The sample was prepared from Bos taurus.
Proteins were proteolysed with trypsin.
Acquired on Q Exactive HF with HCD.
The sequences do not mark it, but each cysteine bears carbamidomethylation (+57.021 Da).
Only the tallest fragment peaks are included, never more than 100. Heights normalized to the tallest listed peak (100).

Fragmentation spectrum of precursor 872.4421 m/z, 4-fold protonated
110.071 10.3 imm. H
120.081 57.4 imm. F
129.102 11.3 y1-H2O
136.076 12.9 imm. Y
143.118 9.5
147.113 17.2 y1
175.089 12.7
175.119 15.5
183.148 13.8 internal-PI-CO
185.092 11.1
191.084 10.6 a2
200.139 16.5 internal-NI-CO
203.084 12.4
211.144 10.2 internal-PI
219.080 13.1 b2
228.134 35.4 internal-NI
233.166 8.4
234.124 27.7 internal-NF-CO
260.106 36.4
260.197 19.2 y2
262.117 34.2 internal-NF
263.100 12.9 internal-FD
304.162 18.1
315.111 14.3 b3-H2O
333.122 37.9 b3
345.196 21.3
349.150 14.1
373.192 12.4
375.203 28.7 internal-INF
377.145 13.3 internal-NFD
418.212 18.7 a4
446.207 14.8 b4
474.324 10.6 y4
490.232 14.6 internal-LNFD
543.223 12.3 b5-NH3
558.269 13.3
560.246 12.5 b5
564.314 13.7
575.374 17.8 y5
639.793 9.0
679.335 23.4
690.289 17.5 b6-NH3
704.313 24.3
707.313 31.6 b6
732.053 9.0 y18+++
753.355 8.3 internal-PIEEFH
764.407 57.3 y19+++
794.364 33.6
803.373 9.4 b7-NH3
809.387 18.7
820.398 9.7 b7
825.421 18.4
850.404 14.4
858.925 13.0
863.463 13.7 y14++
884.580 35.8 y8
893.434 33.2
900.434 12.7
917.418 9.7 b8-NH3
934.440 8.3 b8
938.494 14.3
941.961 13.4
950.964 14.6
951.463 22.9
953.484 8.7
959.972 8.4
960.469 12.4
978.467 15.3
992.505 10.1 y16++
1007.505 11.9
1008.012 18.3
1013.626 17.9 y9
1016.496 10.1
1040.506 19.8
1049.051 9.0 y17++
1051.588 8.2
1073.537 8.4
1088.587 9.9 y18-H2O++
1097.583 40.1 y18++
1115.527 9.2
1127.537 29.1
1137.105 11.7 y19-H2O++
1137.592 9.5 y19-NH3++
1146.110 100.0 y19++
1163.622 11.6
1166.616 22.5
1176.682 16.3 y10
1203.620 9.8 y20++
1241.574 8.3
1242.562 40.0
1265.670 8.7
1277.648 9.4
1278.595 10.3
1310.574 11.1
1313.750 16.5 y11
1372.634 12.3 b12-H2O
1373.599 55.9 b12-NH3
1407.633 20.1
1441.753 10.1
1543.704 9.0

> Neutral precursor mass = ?
From (m/z − 1.00728) × 4 we get 3485.739 Da.

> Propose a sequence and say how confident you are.
MSNINFLNFDPPIEEFHQHYEPLVTTLIK
Conf.: very strong
Alternatives: none close

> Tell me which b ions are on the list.
b2, b3, b4, b5, b6, b7 and b8.